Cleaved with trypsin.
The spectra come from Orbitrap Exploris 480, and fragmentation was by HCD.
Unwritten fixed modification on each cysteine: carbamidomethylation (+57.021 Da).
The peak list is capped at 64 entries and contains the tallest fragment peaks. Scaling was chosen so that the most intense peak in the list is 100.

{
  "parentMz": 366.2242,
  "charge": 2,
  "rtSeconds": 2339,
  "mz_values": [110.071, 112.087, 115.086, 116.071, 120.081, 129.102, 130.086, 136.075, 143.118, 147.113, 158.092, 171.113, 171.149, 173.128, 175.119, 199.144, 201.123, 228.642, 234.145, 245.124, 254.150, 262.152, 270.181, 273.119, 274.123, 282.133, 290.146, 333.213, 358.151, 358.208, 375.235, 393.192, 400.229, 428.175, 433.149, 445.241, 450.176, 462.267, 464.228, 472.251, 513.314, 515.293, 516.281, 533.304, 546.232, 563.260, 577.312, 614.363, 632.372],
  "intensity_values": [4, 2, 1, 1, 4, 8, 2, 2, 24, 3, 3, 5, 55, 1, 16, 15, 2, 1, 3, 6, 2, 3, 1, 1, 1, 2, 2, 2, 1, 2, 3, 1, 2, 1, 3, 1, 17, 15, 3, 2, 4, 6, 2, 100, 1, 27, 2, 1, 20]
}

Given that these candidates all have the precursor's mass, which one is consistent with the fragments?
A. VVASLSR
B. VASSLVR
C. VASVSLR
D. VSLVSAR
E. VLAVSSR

The answer is A. Compare the matched b and y ions: 8 for A, 3 for B, 4 for C, 2 for D and 3 for E.

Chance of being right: 0.99
Peak labels: 175.119 -> y1, 262.152 -> y2, 375.235 -> y3, 462.267 -> y4, 533.304 -> y5, 632.372 -> y6, 199.144 -> b2, 270.181 -> b3, 158.092 -> y1-NH3, 245.124 -> y2-NH3, 358.208 -> y3-NH3, 445.241 -> y4-NH3, 515.293 -> y5-H2O, 516.281 -> y5-NH3, 614.363 -> y6-H2O, 171.149 -> a2, 143.118 -> internal VA-CO, 171.113 -> internal VA, 173.128 -> internal SL-CO, 201.123 -> internal SL, 112.087 -> immonium R-NH3